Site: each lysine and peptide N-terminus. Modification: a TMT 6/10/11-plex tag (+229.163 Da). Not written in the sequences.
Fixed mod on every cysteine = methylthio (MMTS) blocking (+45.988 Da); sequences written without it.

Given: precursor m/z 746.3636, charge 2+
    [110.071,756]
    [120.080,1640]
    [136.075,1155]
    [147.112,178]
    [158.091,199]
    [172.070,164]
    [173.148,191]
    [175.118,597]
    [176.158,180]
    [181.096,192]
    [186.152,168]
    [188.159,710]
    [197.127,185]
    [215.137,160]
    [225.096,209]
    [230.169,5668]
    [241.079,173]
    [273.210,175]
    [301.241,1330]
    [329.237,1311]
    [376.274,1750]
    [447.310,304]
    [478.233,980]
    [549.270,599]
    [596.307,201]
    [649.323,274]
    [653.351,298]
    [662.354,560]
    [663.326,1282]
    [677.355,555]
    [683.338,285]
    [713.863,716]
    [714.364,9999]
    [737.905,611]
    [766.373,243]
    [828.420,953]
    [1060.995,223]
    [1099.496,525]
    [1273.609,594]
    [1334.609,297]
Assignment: VCALM[+15.9949]SCAK
P(correct): 0.99
Close rivals: none
PTMs: oxidation on M5 | Chemical formula: C55[13C]8H112N12[15N]2O16S5 | Explained intensity: 65% | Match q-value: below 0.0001
Matched peaks: 376.274 y(1), 447.310 y(2), 596.307 y(3), 683.338 y(4), 329.237 b(1), 478.233 b(2), 549.270 b(3), 662.354 b(4), 766.373 y(5)-CH4SO, 1099.496 y(8)-CH4SO, 301.241 a(1), 714.364 prec-CH4SO++, 230.169 whole tag

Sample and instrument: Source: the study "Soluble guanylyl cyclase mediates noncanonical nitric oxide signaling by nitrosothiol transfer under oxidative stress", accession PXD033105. The study covers Mus musculus and Rattus norvegicus. The protease here was trypsin. The instrument used was Q Exactive HF.